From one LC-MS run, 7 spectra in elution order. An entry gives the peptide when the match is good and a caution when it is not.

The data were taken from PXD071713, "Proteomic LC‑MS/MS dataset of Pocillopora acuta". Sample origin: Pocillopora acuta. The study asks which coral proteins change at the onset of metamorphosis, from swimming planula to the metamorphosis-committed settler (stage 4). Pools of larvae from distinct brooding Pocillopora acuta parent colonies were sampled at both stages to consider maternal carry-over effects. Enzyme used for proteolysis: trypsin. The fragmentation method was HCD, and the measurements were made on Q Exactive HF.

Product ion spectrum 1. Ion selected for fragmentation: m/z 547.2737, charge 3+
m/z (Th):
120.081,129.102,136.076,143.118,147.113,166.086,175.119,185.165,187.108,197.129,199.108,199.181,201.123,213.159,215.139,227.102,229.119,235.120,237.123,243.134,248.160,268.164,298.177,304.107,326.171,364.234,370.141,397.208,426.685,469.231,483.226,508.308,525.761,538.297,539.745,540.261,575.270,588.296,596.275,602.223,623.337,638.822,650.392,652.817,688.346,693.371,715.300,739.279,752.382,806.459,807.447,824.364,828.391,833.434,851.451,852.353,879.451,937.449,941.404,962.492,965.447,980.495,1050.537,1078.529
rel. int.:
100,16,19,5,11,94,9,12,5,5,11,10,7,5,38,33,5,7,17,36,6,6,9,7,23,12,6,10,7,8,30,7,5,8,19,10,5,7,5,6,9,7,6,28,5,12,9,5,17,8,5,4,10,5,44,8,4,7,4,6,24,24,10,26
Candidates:
- ILHGEYDHLPEVAF	99%
Explained peaks:
mz,ion
120.081,immonium F
136.076,immonium Y
166.086,y1
199.108,int. PE-CO
199.181,a2
201.123,int. EV-CO
227.102,int. PE
229.119,int. EV
237.123,y2
326.171,int. PEV
364.234,b3
397.208,int. PEVA
483.226,b8++
588.296,b10++
652.817,b11++
828.391,b7
937.449,a8
965.447,b8
1050.537,a9
1078.529,b9

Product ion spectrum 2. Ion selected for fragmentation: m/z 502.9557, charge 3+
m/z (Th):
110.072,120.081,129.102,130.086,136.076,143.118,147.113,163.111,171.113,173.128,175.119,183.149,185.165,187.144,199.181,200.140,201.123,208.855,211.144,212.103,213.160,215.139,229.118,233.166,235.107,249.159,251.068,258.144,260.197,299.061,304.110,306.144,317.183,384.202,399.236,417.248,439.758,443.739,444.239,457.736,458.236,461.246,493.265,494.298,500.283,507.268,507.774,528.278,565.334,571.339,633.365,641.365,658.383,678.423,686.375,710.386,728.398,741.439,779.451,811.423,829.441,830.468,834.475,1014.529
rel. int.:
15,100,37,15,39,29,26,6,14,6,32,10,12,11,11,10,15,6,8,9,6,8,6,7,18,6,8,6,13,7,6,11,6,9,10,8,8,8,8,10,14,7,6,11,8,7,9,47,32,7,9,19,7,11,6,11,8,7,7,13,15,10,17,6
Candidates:
- RIEELSTIAAYLK	75%
Explained peaks:
mz,ion
129.102,y1-H2O
130.086,y1-NH3
136.076,immonium Y
147.113,y1
260.197,y2
306.144,int. AAY
399.236,b3
494.298,y4
500.283,a4
528.278,b4
565.334,y5
641.365,b5
678.423,y6
710.386,b6-H2O
728.398,b6
811.423,b7-H2O
829.441,b7

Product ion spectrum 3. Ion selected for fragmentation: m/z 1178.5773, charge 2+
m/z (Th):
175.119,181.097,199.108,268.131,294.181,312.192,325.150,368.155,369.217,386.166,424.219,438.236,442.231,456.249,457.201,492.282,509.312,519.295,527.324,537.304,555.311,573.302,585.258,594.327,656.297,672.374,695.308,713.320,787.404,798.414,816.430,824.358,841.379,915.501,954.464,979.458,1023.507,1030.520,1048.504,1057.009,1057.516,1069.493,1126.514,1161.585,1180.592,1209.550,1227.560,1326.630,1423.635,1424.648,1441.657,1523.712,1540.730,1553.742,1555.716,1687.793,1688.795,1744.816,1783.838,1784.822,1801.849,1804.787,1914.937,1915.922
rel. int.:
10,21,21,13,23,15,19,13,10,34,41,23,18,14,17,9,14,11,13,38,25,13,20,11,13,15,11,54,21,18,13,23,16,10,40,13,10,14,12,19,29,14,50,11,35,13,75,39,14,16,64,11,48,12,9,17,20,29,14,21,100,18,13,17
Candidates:
- VGSPTIGGFVDVTGDLQGAQAHTE	99%
Explained peaks:
mz,ion
181.097,int. PT-H2O
199.108,int. PT
294.181,int. PTI-H2O
312.192,int. PTI
368.155,y3-H2O
386.166,y3
424.219,b5-H2O
442.231,b5
457.201,y4
537.304,b6-H2O
555.311,b6
573.302,int. PTIGGF
585.258,y5
594.327,b7-H2O
656.297,y6
695.308,y7-H2O
713.320,y7
798.414,b9-H2O
816.430,b9
824.358,y8-NH3
841.379,y8
915.501,b10
954.464,y9
1030.520,b11
1048.504,y21-NH3++
1057.009,y21++
1057.516,y21++ isotope
1069.493,y10
1126.514,y11
1209.550,y12-H2O
1227.560,y12
1326.630,y13
1423.635,y14-H2O
1424.648,y14-NH3
1441.657,y14
1523.712,y15-NH3
1540.730,y15
1687.793,y16
1688.795,y16 isotope
1744.816,y17
1783.838,y18-H2O
1784.822,y18-NH3
1801.849,y18
1914.937,y19

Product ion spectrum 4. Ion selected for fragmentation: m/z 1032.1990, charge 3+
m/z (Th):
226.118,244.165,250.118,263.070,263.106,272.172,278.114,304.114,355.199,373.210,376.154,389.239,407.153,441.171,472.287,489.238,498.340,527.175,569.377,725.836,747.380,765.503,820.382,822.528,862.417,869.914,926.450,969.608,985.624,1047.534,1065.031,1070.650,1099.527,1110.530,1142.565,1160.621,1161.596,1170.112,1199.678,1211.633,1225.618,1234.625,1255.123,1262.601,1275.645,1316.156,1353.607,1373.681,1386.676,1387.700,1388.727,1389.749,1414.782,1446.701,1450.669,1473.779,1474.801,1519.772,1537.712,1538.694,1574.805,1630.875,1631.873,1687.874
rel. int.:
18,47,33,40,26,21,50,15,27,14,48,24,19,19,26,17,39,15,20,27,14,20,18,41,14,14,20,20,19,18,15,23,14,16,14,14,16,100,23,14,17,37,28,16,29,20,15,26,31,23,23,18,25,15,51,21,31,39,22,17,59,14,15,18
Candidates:
- FSKPVTVIIPTPLYSPGGETFDM(ox)QPSLR selected as M+1	90%
Explained peaks:
mz,ion
472.287,y4
725.836,y13++
747.380,y6
862.417,y7
985.624,b9
1110.530,y9
1353.607,y12
1386.676,y13-CH4SO
1450.669,y13
1473.779,y27++
1537.712,y14

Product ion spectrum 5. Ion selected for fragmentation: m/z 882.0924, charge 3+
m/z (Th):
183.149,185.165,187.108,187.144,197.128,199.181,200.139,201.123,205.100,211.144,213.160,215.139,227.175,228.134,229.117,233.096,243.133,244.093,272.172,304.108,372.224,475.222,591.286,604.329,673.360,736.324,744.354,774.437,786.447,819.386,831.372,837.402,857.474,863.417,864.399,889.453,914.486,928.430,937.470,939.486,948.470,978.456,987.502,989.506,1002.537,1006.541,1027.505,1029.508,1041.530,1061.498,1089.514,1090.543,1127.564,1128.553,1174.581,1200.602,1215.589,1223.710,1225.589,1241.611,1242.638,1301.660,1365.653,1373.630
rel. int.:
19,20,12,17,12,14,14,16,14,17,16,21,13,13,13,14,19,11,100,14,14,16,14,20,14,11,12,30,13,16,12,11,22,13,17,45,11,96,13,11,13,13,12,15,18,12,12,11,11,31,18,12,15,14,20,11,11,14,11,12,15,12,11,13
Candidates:
- LVEDTYTLDEVTDM(ox)LDGLC(cam)AVVR selected as M+1	90%
Explained peaks:
mz,ion
185.165,a2
213.160,b2
604.329,y5
774.437,y7
889.453,y8
1002.537,y9
1200.602,y11-CH4SO
1301.660,y12-CH4SO
1365.653,y12

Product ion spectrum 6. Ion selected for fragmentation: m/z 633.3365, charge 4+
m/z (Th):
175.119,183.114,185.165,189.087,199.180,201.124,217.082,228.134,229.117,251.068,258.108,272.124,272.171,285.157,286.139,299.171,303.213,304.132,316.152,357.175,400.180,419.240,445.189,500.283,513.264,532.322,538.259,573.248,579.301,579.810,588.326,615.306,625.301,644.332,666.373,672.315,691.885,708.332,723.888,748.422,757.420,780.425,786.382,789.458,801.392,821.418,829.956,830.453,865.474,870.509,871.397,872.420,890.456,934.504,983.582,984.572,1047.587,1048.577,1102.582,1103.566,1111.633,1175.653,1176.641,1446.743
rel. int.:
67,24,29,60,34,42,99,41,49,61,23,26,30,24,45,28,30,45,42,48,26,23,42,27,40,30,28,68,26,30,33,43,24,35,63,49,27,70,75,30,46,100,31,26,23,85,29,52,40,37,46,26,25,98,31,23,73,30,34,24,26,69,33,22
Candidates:
- SEVEQVQAVIDGVQLLIEM(ox)EKR selected as M+1	98%
Explained peaks:
mz,ion
175.119,y1
189.087,a2
201.124,int. EV-CO
217.082,b2
228.134,int. QV
229.117,int. EV
258.108,int. EQ
272.124,int. DGV
285.157,int. GVQ
286.139,int. IDG
299.171,int. VQA
303.213,y2
316.152,b3
357.175,int. VEQ
400.180,int. DGVQ
445.189,b4
573.248,b5
579.301,y4
579.810,y9-NH3++
588.326,y9++
644.332,y5-CH4SO
666.373,y11++
672.315,b6
691.885,y12-CH4SO++
708.332,y5
723.888,y12++
757.420,y6-CH4SO
780.425,y13++
821.418,y6
829.956,y14++
830.453,y14++ isotope
865.474,y15++
870.509,y7-CH4SO
934.504,y7
983.582,y8-CH4SO
1047.587,y8
1175.653,y9
1446.743,y12

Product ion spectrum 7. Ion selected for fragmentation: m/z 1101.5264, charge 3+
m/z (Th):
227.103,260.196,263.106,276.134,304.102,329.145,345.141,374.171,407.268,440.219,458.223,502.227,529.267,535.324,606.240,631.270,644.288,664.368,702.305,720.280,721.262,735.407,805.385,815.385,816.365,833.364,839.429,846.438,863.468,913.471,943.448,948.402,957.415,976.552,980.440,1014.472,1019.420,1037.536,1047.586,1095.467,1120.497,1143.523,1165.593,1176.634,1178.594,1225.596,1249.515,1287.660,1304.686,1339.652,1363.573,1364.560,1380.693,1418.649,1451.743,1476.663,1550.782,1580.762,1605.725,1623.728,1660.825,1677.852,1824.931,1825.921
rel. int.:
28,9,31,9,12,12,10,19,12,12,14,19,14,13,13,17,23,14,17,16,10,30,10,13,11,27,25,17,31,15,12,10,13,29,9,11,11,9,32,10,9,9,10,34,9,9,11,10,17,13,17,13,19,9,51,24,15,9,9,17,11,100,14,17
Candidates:
- AADSLADPSEYENLFPEFQEALQAEQFLK selected as M+2	99%
Explained peaks:
mz,ion
227.103,int. PE
260.196,y2
276.134,int. FQ
329.145,int. QEA
345.141,b4
374.171,int. FPE
407.268,y3
440.219,b5-H2O
458.223,b5
502.227,int. PEFQ
529.267,b6
535.324,y4
606.240,int. PSEYE
631.270,int. PEFQE
644.288,b7
664.368,y5
720.280,int. PSEYEN
735.407,y6
839.429,y14++
846.438,y7-NH3
863.468,y7
957.415,b10
976.552,y8
1047.586,y9
1120.497,b11
1176.634,y10
1249.515,b12
1287.660,y11-NH3
1304.686,y11
1363.573,b13
1451.743,y12
1476.663,b14
1605.725,b15-H2O
1623.728,b15
1660.825,y14-NH3
1677.852,y14
1824.931,y15
1825.921,y15 isotope